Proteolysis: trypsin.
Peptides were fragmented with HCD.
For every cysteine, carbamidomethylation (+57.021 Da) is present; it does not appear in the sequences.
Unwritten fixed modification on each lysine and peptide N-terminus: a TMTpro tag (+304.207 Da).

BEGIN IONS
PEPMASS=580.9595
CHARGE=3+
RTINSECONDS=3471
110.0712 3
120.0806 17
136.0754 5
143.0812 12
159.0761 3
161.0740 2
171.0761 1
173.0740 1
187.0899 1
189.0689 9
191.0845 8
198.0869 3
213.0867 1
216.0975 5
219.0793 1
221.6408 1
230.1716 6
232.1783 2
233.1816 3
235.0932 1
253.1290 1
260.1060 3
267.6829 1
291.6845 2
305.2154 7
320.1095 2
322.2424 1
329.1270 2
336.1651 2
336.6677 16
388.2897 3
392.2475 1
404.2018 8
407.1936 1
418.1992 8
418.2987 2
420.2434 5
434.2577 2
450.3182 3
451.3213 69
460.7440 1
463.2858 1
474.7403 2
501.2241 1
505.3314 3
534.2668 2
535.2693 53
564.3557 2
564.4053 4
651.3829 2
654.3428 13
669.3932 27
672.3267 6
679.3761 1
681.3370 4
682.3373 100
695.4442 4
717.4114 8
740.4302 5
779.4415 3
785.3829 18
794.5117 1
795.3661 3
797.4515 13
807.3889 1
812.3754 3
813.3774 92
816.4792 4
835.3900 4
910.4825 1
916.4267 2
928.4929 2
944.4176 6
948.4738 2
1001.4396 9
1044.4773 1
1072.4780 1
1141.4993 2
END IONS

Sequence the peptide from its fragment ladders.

Neutral mass 1739.857 Da (precursor m/z 580.9595, 3+).

Here is the y series, read from the C-terminus and starting from water plus a proton (19.018):
y1 451.3213: +432.3035 = K(+304.21)
y3 669.3932: +218.0719 = a gap consistent with A + M(+15.99), or M + S
y4 740.4302: +71.0370 = A
y5 797.4515: +57.0213 = G
y6 928.4929: +131.0414 = M
From the last y ion to the whole peptide (MH+): 812.37 = a stretch that the mass alone does not identify

b ladder, read from the N-terminal end, beginning with a proton (1.007):
b1 420.2434: +419.2361 = D with the terminal +304.21
b2 535.2693: +115.0259 = D
b3 682.3373: +147.0680 = F
b4 813.3774: +131.0401 = M
b5 944.4176: +131.0402 = M
b6 1001.4396: +57.0220 = G
b7 1072.4780: +71.0384 = A
MH+ less water exceeds the last b ion by 650.38, corresponding to a stretch that the mass alone does not identify

From these steps alone: DDFMMGA{218.0719}K.

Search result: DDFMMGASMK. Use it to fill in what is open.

218.0719: SM, 218.073 by calculation
Total: 1739.854 Da calculated, 1739.857 Da from the precursor.

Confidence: near certain
Annotation:
* 120.0806 = imm(F)
* 159.0761 = int. AS
* 161.0740 = int. MG-CO
* 189.0689 = int. MG
* 191.0845 = int. SM-CO
* 198.0869 = int. GAS-H2O
* 216.0975 = int. GAS
* 219.0793 = int. SM
* 260.1060 = int. MGA
* 291.6845 = y2++
* 305.2154 = whole tag
* 320.1095 = int. MMG
* 392.2475 = a1
* 420.2434 = b1
* 451.3213 = y1
* 535.2693 = b2
* 651.3829 = y3-H2O
* 654.3428 = a3
* 669.3932 = y3
* 682.3373 = b3
* 740.4302 = y4
* 779.4415 = y5-H2O
* 785.3829 = a4
* 795.3661 = b4-H2O
* 797.4515 = y5
* 813.3774 = b4
* 910.4825 = y6-H2O
* 916.4267 = a5
* 928.4929 = y6
* 944.4176 = b5
* 1001.4396 = b6
* 1044.4773 = a7
* 1072.4780 = b7
* 1141.4993 = b8-H2O